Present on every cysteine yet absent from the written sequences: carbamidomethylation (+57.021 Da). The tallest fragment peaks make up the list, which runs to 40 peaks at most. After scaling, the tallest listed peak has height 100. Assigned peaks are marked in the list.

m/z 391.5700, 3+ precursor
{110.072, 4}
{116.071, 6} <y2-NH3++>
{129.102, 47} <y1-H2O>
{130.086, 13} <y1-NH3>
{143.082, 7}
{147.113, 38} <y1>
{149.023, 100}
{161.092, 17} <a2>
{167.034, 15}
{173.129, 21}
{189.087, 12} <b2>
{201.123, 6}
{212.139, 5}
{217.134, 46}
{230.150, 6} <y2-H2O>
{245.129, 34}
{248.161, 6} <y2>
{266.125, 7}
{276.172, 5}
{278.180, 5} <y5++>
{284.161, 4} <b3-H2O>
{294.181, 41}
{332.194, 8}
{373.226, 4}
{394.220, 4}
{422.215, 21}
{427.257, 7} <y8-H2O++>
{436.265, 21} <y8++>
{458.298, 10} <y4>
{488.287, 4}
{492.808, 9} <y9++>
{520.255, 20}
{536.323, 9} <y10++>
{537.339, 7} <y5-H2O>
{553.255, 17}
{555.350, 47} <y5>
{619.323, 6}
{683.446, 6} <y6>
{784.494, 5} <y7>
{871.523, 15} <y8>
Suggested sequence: TSISTKPPLTK
Estimated confidence: 0.99
Runners-up: none
Precursor mass error: +5.9 ppm
Intensity explained: 44%
Bonds covered: 9 of 10
Protein's organism: Homo sapiens
Neutral mass: 1171.688 Da
Residues whose order the peaks leave open: P8-L9

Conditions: Taxon: Homo sapiens. Fragmentation was carried out by HCD.